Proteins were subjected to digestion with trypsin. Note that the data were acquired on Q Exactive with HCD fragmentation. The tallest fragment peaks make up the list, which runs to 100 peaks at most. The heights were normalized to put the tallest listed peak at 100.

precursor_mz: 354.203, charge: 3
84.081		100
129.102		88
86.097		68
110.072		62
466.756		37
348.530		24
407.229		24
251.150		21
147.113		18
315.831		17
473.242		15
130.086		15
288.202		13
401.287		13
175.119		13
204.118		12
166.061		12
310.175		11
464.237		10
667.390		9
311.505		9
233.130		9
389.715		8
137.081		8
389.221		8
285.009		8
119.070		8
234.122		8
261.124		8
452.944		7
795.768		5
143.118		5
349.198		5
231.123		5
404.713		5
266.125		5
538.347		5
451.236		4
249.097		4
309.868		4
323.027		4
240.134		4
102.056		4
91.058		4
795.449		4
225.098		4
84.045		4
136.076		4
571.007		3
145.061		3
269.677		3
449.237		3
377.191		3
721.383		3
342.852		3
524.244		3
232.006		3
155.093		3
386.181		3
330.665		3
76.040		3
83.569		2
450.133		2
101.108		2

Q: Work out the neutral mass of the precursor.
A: 1059.587 Da, i.e. (m/z − 1.00728) × 3.

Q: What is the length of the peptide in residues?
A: The peptide has 8 residues.

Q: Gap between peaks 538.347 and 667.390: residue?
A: The step is 129.043; glutamate (E) has residue mass 129.043 and matches it.

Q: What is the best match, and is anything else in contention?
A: KHQEHILR
Probability correct: 99%

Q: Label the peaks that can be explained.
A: 84.081 -> imm(K-NH3) | 86.097 -> imm(L/I) | 110.072 -> imm(H) | 466.756 -> y7++ | 348.530 -> prec-NH3+++ | 288.202 -> y2 | 401.287 -> y3 | 175.119 -> y1 | 667.390 -> y5 | 311.505 -> y7+++ | 389.715 -> y6-NH3++ | 389.221 -> y6-H2O++ | 538.347 -> y4 | 102.056 -> imm(E) | 795.449 -> y6 | 84.045 -> imm(E-H2O) | 269.677 -> y4++ | 377.191 -> b3-NH3 | 330.665 -> b5++ | 101.108 -> a1